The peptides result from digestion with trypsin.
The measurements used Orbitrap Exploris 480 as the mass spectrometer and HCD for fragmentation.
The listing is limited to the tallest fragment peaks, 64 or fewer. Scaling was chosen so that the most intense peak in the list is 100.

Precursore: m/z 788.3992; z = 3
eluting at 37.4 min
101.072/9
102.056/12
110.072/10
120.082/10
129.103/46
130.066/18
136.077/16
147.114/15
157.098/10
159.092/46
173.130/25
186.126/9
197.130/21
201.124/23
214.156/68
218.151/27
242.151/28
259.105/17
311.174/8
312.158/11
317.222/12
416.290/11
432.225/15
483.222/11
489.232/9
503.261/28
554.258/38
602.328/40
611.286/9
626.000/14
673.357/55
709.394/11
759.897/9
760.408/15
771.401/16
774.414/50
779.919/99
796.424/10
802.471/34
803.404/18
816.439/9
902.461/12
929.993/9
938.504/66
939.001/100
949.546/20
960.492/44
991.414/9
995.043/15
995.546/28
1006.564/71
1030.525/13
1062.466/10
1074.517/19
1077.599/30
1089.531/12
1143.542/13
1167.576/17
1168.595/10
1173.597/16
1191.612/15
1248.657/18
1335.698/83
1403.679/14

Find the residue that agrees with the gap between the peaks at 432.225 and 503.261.
Peak-to-peak difference 71.036; matches alanine (A), residue mass 71.037.

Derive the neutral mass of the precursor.
A neutral mass of 2362.176 Da follows from (m/z − 1.00728) × 3.

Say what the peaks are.
432.23,y4
503.26,y5 +A
602.33,y6 +V
673.36,y7 +A
774.41,y8 +T
960.49,y9 +W
1089.53,y10 +E
157.10,b2 +GV
796.42,b8
1074.52,b10 +YD
1173.60,b11 +V
1403.68,b13 +TE
1030.53,y19-H2O++
129.10,a2
102.06,immonium E
136.08,immonium Y
159.09,immonium W

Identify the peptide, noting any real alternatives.
1) GVEDGKPIYDVTEWTAVADAAR, probable, 90%
Likely co-fragmented peptide: QISGNAGFEGSIVVAK, 2+, precursor 788.92. Ions: y1 147.11, y2 218.15, b2 242.15, y3 317.22, y4 416.29, y8 802.47, y9 949.55, y10 1006.56, y11 1077.60, y13 1248.66, y14 1335.70